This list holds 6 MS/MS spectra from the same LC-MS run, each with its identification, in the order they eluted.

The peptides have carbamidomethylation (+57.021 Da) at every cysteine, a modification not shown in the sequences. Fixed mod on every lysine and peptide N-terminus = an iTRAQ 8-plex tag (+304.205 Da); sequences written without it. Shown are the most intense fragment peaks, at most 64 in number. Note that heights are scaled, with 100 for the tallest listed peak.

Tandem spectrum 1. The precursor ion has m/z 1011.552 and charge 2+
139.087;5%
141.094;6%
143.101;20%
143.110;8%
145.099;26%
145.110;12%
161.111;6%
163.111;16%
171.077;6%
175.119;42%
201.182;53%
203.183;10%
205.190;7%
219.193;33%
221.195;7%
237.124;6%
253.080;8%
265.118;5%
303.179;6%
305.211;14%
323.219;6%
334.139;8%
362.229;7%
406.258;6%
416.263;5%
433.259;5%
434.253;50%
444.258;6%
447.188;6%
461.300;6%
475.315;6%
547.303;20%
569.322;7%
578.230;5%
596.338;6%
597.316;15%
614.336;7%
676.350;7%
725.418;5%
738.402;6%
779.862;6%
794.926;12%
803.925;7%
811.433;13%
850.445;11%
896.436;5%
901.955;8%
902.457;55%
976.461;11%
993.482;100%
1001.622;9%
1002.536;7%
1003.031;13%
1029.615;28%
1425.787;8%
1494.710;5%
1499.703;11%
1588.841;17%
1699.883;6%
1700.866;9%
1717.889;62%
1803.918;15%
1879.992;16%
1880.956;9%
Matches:
1. EYKPGYEMLQR - firm, 99%
Peak assignments: {"y1 +R": 175.119, "y2 +Q": 303.179, "y3 +L": 416.263, "y4 +M": 547.303, "y5 +E": 676.350, "y7 +GY": 896.436, "y8 +P": 993.482, "y9 +K": 1425.787, "y10 +Y": 1588.841, "y10^2+": 794.926, "b1 +E": 434.253, "b2 +Y": 597.316, "b3 +K": 1029.615, "b7^2+": 738.402, "b8^2+ +M": 803.925, "y8-17": 976.461, "a1": 406.258, "a2": 569.322, "a3": 1001.622, "p-18^2+": 1002.536, "p-17^2+": 1003.031, "int PGYE": 447.188, "int PGYEM": 578.230, "cleaved tag": 305.211}

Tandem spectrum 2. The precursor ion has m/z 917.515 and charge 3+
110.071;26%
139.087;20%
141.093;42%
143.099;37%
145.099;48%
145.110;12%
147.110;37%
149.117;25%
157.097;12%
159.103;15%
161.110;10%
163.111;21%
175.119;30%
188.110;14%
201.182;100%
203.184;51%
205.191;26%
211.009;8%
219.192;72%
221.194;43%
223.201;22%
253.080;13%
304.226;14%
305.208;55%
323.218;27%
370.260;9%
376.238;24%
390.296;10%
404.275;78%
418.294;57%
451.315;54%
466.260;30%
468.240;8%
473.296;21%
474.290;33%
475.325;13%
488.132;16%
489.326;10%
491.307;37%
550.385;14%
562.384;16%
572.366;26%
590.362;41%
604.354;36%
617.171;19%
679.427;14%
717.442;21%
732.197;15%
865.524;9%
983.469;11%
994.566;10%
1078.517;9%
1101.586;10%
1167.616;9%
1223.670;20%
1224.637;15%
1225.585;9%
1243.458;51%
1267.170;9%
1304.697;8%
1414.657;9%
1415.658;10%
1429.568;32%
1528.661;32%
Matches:
1. IGDEETEFKVESVEVK - good, 90%
Peak assignments: {"y1 +K": 451.315, "y2 +V": 550.385, "y3 +E": 679.427, "y5 +SV": 865.524, "y6 +E": 994.566, "b1 +I": 418.294, "b7": 1078.517, "b8 +F": 1225.585, "a1": 390.296}

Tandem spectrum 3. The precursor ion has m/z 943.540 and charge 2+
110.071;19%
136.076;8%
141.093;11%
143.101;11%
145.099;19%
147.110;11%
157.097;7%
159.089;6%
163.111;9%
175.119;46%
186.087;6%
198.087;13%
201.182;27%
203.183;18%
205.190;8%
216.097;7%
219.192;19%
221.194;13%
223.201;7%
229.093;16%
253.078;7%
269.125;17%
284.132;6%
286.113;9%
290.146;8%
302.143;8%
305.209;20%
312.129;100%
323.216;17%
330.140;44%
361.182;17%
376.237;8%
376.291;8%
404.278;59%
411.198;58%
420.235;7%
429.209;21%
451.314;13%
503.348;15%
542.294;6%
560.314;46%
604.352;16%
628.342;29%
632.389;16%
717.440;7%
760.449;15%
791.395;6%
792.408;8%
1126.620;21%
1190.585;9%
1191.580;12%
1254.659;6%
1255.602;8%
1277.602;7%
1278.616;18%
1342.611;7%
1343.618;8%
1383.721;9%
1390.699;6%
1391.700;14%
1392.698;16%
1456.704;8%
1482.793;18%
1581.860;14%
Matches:
1. VVEQPIQLDGLSQR - good, 90%
Peak assignments: {"y1 +R": 175.119, "y5": 560.314, "y10": 1126.620, "y12 +EQ": 1383.721, "y13 +V": 1482.793, "b1 +V": 404.278, "b2 +V": 503.348, "b3 +E": 632.389, "b4 +Q": 760.449}

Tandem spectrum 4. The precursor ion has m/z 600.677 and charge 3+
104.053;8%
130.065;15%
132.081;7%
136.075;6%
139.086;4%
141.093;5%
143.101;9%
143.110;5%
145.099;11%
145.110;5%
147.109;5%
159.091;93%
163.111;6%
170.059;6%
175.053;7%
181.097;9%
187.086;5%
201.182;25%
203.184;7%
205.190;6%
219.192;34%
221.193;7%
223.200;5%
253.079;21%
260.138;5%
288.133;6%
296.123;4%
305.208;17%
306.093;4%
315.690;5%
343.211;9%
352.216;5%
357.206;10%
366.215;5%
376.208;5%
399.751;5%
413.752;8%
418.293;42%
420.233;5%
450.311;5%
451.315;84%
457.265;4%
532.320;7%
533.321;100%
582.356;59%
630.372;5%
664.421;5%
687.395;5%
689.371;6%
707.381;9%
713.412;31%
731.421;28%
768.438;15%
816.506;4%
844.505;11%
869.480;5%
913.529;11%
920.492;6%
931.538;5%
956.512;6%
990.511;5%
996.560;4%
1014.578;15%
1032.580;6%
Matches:
1. LDPTLSTWMK - firm, 99%
Peak assignments: {"y1 +K": 451.315, "y2 +M": 582.356, "y3 +W": 768.438, "y4 +T": 869.480, "y5 +S": 956.512, "b1 +L": 418.293, "b2 +D": 533.321, "b3 +P": 630.372, "b4 +T": 731.421, "b5 +L": 844.505, "b6 +S": 931.538, "b7 +T": 1032.580, "y3-17^2+": 376.208, "b4-18": 713.412, "b6-18": 913.529, "b7-18": 1014.578, "a5": 816.506, "int TW-28": 260.138, "int TW": 288.133, "imm(M)": 104.053, "imm(W)": 159.091}

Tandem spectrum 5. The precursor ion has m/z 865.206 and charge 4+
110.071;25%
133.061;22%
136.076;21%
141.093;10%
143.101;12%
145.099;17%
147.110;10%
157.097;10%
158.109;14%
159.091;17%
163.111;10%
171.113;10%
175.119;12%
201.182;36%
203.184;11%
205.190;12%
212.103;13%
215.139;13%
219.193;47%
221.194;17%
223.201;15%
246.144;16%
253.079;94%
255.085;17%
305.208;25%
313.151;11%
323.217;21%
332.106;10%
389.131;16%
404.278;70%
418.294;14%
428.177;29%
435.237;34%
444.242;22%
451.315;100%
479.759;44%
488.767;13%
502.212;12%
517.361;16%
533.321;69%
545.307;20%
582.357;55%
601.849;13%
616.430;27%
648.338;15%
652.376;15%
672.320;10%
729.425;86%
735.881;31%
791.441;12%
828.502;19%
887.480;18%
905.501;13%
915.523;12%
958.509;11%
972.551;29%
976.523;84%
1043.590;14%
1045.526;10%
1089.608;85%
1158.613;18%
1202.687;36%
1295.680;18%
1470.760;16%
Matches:
1. VEPSTSAIITDDGIGINPSQDAGSVFMK - firm, 99%
Peak assignments: {"y1 +K": 451.315, "y2 +M": 582.357, "y3 +F": 729.425, "y4 +V": 828.502, "y5 +S": 915.523, "y6 +G": 972.551, "y7 +A": 1043.590, "y8 +D": 1158.613, "y11 +PSQ": 1470.760, "y11^2+": 735.881, "b1 +V": 404.278, "b2 +E": 533.321, "b6": 905.501, "b7 +A": 976.523, "b8 +I": 1089.608, "b9 +I": 1202.687, "b6-18": 887.480, "b7-18": 958.509, "int GI": 171.113, "int NP": 212.103, "int IT": 215.139, "int PSQ": 313.151, "int TDD": 332.106, "int TDDG": 389.131, "int PSQD": 428.177}

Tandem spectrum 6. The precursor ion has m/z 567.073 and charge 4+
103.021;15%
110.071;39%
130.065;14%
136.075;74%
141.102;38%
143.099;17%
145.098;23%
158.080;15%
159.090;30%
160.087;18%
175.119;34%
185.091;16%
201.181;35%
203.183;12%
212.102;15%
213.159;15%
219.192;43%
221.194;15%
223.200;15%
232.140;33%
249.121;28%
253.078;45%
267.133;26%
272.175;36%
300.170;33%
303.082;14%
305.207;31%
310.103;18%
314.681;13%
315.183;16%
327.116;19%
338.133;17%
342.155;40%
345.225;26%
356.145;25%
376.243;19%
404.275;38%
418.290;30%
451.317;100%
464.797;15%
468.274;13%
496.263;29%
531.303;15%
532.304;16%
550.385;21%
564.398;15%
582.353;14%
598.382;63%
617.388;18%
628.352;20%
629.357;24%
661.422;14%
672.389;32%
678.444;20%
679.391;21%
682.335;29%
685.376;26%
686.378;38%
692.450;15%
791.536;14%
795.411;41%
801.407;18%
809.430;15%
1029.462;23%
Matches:
1. VFEELPNFGHIQVK - firm, 99%
Peak assignments: {"y1 +K": 451.317, "y2 +V": 550.385, "y3 +Q": 678.444, "y5^2+ +HI": 464.797, "y9^2+": 672.389, "b4": 809.430, "y3-17": 661.422, "imm(H)": 110.071}

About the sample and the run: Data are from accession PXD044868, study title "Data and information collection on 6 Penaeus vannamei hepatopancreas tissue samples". Sample origin: Penaeus vannamei. Recorded for this sample: material: hepatopancreas; treatment: white spot syndrome virus infection; time: 12 h post infection. Digestion protease: trypsin. Analysis was carried out on Q Exactive HF.